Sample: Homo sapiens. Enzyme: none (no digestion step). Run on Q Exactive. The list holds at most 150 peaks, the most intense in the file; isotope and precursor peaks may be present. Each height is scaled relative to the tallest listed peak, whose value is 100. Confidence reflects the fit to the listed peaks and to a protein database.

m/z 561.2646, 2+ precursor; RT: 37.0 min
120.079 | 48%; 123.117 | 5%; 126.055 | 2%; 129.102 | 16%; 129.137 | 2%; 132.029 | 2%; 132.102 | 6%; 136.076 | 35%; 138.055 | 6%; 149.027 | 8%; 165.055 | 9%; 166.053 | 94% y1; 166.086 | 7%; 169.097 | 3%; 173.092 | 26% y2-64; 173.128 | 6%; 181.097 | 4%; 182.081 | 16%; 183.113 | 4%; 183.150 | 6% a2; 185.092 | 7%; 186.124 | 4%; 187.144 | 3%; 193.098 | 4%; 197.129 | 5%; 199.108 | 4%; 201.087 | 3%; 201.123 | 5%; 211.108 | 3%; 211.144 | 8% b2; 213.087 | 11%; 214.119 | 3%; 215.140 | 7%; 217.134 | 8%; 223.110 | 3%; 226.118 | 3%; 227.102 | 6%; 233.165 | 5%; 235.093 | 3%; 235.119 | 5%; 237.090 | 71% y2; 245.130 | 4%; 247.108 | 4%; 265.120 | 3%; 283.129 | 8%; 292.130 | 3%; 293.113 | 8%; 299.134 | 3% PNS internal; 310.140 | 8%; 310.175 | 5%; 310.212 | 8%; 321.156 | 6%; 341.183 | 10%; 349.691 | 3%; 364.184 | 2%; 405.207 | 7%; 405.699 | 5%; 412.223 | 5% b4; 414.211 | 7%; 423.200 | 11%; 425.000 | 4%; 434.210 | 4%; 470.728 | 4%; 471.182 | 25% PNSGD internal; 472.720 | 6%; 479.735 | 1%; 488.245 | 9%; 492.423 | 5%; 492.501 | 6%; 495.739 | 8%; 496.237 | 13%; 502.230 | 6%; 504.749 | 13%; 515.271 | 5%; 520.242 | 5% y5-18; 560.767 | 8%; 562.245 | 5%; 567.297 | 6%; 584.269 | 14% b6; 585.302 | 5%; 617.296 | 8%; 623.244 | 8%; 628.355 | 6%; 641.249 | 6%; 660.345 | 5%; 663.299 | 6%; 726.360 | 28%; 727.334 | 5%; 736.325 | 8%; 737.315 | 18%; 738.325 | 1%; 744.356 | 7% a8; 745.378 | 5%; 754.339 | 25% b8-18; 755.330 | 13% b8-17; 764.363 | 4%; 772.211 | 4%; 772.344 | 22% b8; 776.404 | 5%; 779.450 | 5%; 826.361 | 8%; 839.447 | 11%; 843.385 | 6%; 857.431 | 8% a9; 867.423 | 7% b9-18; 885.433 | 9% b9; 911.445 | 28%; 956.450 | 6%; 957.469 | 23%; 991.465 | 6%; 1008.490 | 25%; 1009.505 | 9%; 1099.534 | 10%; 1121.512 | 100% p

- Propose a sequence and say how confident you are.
  LPNSGDSTLAM(+15.99) (0.99)

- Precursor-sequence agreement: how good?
  The m/z should be 561.2608 in theory, so the error is +6.8 ppm.

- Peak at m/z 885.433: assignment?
  The peak at m/z 885.433 is the ion b9, which here means the first 9 residues (LPNSGDSTL), charge 1+.

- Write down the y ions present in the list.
  y1 and y2.